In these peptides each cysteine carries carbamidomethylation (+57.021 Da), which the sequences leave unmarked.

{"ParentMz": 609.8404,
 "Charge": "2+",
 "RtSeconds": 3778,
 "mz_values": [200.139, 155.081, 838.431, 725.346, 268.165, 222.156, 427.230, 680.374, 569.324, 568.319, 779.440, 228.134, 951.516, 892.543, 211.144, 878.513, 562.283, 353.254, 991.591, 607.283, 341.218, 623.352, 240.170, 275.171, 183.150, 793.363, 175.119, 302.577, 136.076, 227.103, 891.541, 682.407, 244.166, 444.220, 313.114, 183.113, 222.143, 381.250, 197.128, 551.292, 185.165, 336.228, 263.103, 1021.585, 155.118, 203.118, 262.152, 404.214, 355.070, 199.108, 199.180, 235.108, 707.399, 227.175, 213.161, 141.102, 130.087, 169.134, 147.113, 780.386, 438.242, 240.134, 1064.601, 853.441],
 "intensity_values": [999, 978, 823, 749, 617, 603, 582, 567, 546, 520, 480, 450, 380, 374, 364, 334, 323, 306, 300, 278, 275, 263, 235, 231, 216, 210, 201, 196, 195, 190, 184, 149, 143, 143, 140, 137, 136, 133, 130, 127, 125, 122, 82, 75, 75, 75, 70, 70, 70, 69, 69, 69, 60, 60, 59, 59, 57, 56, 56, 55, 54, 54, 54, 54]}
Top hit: GPLIIYGTEGAK - 99%
PTMs: none; Molecular formula: C56H91N13O17; Monoisotopic mass: 1217.6656 Da; Cleavages seen: 8 of 11; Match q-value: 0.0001; Species: Cajanus cajan; Measured neutral mass: 1217.666 Da; Residues the ladder does not order: G1-P2, G7-T8, G10-A11
Peak assignments:
130.087 → y1-NH3
136.076 → Imm-Y
147.113 → y1
155.081 → b2
200.139 → y2-H2O
240.170 → a3
268.165 → b3
275.171 → y3
353.254 → a4
381.250 → b4
404.214 → y4
562.283 → y6
725.346 → y7
838.431 → y8
951.516 → y9
1064.601 → y10

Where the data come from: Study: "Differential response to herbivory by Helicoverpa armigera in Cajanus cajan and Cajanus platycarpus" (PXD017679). The sample was obtained from Cajanus cajan. Sample conditions: material: leaf. Digestion: trypsin. Which instrument? Q Exactive HF.